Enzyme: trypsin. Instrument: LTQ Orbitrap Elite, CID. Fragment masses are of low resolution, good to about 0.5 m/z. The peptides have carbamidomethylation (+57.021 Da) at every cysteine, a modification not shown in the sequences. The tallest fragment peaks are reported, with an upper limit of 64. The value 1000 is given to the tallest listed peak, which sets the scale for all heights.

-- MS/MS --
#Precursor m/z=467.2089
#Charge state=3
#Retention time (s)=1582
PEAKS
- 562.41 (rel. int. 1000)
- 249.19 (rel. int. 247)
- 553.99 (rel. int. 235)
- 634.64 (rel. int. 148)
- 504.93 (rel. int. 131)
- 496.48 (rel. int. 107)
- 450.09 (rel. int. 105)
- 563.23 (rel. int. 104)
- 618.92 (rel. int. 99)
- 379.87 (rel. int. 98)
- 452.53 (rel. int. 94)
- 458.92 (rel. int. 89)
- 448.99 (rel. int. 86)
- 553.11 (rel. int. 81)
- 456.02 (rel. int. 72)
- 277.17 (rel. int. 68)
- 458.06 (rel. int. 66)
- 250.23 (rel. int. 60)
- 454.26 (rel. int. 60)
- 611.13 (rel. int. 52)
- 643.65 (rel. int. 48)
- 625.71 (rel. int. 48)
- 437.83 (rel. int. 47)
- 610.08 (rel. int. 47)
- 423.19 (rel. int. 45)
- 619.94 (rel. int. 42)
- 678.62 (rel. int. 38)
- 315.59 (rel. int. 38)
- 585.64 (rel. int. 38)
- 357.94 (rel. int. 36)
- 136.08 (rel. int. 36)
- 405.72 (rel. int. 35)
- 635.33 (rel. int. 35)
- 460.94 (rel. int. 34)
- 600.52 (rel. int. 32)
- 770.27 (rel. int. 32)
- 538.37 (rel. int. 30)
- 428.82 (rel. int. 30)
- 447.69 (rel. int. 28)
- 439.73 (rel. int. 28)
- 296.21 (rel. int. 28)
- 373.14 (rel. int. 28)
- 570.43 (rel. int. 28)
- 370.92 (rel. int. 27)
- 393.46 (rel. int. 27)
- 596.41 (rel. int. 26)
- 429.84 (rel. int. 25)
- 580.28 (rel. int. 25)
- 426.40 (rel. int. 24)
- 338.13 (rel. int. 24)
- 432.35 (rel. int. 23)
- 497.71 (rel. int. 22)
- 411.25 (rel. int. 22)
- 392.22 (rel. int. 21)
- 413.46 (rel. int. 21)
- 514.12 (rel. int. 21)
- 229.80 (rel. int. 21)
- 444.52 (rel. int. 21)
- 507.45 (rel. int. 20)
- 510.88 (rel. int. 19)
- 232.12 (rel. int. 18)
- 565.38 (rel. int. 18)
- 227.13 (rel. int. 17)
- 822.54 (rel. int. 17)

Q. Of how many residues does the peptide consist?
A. Residues: 11.

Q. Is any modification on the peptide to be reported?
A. None to report.

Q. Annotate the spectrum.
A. 562.41 (y9^2+), 249.19 (a2), 634.64 (b10^2+), 504.93 (y8^2+), 496.48 (b8-H2O^2+ or y8-NH3^2+), 618.92 (y10^2+), 277.17 (b2), 454.26 (y7^2+), 770.27 (y6), 373.14 (y3-H2O), 392.22 (b3)

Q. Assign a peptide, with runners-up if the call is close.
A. {"YIDTHELHEEN": "99%"}

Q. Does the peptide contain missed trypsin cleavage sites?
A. It has none.

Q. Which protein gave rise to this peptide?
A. Leucine-rich repeat-containing protein 19 (A0A8C0Q5Q3), residues 359 to 369 (other genes whose proteins hold it: 1).

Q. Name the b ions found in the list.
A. b2, b3 and b10.

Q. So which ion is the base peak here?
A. The peak at m/z 562.41 is assigned to y9^2+, which represents the last 9 residues (DTHELHEEN), charge 2+.